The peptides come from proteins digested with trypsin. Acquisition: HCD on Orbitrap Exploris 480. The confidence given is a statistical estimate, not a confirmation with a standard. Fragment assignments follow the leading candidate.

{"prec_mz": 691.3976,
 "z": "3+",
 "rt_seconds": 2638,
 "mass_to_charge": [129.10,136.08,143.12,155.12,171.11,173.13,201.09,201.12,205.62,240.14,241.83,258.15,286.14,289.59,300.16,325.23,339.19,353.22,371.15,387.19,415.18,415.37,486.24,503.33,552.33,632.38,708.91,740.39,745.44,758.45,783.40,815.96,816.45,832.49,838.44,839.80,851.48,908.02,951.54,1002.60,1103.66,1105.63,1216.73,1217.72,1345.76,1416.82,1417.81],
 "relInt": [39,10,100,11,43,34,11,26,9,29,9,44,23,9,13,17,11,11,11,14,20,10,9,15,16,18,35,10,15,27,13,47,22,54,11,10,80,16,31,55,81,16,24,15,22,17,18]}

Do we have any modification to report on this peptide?
No, none.

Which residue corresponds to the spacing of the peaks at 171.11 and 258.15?
The difference is 87.04, which corresponds to serine (S), residue mass 87.03.

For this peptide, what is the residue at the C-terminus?
Lysine, symbol K.

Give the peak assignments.
503.33 (y4), 632.38 (y5), 832.49 (y7), 1002.60 (y9), 1103.66 (y10), 552.33 (y10++), 1216.73 (y11), 1345.76 (y12), 1416.82 (y13), 708.91 (y13++), 758.45 (y14++), 815.96 (y15++), 851.48 (y16++), 908.02 (y17++), 951.54 (y18++), 171.11 (b2), 258.15 (b3), 129.10 (y1-H2O), 240.14 (b3-H2O), 353.22 (b4-H2O), 838.44 (b9-H2O), 143.12 (a2), 173.13 (internal-LS-CO), 201.09 (internal-AE), 201.12 (internal-LS), 286.14 (internal-ADV), 300.16 (internal-LAD), 387.19 (internal-SLAD), 415.18 (internal-DVAE), 1417.81 (y13 isotope)

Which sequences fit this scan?
1. GLSLADVAEITGLSLETVRK, 0.99